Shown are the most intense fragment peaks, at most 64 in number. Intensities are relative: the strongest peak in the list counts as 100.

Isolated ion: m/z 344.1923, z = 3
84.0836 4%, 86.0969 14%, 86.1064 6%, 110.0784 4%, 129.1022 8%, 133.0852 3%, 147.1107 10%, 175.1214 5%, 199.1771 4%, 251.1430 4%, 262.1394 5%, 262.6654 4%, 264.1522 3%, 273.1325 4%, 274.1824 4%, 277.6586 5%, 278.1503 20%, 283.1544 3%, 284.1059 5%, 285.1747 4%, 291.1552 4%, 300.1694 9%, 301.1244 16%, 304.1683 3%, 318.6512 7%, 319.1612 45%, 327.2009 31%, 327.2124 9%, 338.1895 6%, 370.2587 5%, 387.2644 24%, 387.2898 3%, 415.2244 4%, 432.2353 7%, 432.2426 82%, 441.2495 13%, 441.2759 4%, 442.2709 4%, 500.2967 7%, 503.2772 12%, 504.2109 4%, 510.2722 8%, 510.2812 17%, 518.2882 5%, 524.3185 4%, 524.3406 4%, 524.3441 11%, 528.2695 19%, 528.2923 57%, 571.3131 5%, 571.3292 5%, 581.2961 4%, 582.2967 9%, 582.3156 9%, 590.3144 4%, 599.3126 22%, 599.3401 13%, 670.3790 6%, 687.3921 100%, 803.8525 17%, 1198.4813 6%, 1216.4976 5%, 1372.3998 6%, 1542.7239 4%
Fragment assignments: 147.1107: y1; 262.1394: y2; 319.1612: y3; 432.2426: y4; 503.2772: y5; 590.3144: y6; 327.2124: b2; 441.2495: b3; 528.2923: b4; 300.1694: b5^2; 129.1022: y1-H2O; 415.2244: y4-NH3; 510.2812: b4-H2O; 582.2967: b5-NH3; 338.1895: parent-H2O^3; 86.0969: imm. L/I
Rank 1: [+57.0215]-RLNSALGDK
Estimated confidence: leaning
Measured neutral mass: 1029.555 Da

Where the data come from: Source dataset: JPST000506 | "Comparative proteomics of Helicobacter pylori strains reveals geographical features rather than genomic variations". The sample: organism: Helicobacter pylori. Digest: trypsin.